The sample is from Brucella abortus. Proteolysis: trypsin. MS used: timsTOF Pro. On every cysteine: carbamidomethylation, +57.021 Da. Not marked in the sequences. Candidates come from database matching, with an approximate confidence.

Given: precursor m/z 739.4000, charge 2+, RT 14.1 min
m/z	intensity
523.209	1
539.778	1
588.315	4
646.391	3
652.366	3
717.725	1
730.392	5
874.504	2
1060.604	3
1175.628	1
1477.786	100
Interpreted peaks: y5 646.391, y7 +ID 874.504, y9 +SV 1060.604, y10 +N(+0.98) 1175.628, y10(2+) 588.315, y11(2+) +K 652.366, prec-H2O(2+) 730.392, prec 1477.786
Candidates, best first: {"SSKN(+0.98)SVIDKETIR": "90%"}
Calculated monoisotopic mass: 1476.7784 Da
Intensity explained: 97%
Bonds covered: 5 of 12
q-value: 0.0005
From protein: Biotin carboxyl carrier protein of acetyl-CoA carboxylase (accB, Q57DK2)
Residues the ladder does not order: S5-V6, I7-D8, K9-R13